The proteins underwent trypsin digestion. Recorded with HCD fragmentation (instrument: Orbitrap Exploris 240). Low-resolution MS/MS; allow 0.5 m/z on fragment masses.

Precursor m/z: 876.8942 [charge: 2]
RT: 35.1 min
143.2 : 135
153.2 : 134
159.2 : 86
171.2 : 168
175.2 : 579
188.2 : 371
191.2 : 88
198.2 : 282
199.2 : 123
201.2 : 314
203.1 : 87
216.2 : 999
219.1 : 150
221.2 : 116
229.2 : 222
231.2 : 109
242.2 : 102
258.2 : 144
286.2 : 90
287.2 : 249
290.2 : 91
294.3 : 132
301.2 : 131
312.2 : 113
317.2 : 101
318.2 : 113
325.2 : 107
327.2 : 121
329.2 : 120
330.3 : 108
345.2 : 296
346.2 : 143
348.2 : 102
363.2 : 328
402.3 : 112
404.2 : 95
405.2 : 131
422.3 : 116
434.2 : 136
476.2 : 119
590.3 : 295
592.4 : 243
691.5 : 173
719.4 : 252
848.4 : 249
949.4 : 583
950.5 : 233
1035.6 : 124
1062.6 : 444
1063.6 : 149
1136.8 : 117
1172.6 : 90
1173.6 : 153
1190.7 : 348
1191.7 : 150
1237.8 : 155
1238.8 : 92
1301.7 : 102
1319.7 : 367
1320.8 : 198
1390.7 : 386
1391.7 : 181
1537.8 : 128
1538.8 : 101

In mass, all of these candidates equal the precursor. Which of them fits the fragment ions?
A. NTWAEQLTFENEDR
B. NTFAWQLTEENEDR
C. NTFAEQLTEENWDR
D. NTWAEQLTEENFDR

NTFAEQLTEENWDR (C). The counts of b and y ions that match are 5 for A, 8 for B, 16 for C and 5 for D.

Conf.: secure
Assignments:
216.2	b2
949.4	y7
175.2	y1
1062.6	y8
1390.7	y11
188.2	a2
1319.7	y10
1190.7	y9
363.2	b3
345.2	b3-H2O
590.3	y4
198.2	b2-H2O
719.4	y5
848.4	y6
950.5	y7 M+1
1320.8	y10 M+1
1391.7	y11 M+1
691.5	b6
1173.6	y9-NH3
1191.7	y9 M+1
1063.6	y8 M+1
434.2	b4
1537.8	y12
476.2	y3
1301.7	y10-H2O
1538.8	y12 M+1
290.2	y2
1172.6	y9-H2O
159.2	imm W